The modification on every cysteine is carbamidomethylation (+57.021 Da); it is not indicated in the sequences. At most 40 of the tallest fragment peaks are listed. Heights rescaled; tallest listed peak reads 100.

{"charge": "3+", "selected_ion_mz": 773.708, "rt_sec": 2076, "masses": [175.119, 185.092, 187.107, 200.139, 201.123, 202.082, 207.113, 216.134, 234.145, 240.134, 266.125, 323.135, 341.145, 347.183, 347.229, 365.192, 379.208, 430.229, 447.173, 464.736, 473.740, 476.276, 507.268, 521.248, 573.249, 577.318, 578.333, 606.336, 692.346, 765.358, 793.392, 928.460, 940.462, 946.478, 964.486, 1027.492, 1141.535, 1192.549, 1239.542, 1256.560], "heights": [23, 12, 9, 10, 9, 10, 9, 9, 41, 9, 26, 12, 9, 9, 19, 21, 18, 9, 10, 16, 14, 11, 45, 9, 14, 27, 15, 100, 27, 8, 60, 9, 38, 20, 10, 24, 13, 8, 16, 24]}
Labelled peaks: 234.145 y2, 347.229 y3, 476.276 y4, 577.318 y5, 692.346 y6, 793.392 y7, 940.462 y8, 1027.492 y9, 1141.535 y10, 1256.560 y11, 765.358 y14^2, 379.208 b3, 507.268 b4, 606.336 b5, 964.486 b9, 216.134 y2-H2O, 1239.542 y11-NH3, 430.229 b8-H2O^2, 946.478 b9-H2O, 473.740 b9-H2O^2, 185.092 int(PS), 187.107 int(SV), 201.123 int(IS), 202.082 int(NS), 266.125 int(QH), 365.192 int(HQV), 447.173 int(TDTE), 573.249 int(PSSSVD)
Rank 1: LQHQVPSSSVDNSFTDTEISK
Match confidence: 0.99
Mods: none; Chemical formula: C98H155N27O38; Monoisotopic mass: 2318.1026 Da; Bonds covered: 15 of 20; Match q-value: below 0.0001; Protein match: LsmAD domain-containing protein (PHATRDRAFT_44892, B7FW14); Neutral mass: 2318.102 Da

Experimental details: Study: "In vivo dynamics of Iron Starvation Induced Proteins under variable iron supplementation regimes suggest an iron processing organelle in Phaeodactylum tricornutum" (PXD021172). organism=Phaeodactylum tricornutum. Proteins were digested with trypsin. Data were collected on Q Exactive Plus.